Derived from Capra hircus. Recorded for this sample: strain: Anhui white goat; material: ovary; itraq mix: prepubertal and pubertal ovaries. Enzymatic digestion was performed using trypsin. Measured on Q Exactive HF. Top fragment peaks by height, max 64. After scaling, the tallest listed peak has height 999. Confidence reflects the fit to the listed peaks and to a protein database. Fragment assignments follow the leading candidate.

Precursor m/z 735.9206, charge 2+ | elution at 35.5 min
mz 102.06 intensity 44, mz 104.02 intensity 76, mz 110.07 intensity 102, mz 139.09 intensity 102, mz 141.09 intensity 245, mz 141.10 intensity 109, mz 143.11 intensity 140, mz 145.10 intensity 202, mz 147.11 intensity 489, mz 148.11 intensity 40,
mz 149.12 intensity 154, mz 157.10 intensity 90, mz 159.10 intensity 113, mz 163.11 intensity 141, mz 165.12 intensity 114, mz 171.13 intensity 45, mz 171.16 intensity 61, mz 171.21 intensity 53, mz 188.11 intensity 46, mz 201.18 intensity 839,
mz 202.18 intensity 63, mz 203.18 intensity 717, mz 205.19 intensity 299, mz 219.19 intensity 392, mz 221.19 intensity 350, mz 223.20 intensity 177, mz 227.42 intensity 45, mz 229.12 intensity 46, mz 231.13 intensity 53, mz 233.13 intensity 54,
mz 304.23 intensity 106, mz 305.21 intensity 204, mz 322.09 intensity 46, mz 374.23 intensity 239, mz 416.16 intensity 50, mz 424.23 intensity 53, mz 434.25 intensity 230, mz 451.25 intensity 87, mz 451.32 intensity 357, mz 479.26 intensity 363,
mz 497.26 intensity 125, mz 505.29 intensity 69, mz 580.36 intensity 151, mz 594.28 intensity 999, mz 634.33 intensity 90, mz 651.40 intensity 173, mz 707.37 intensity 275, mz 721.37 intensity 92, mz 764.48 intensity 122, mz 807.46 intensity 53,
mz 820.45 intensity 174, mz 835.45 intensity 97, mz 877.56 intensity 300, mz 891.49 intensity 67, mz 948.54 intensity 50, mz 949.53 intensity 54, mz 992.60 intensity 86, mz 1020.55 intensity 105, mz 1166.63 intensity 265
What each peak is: 451.32 [y(1)], 580.36 [y(2)], 764.48 [y(4)], 877.56 [y(5)], 594.28 [b(2)], 707.37 [b(3)], 891.49 [b(5)], 374.23 [y(4)-NH3++], 102.06 [imm E], 305.21 [cleaved tag]
Sequence: [iTRAQ8plex]-C[Carbamidomethyl]EIALEK[iTRAQ8plex]
P(correct): 45%
Also possible: [iTRAQ8plex]-C[Carbamidomethyl]EILAEK[iTRAQ8plex], probability 45%
Two adjacent residues could be the other way round.
Observed mass: 1469.827 Da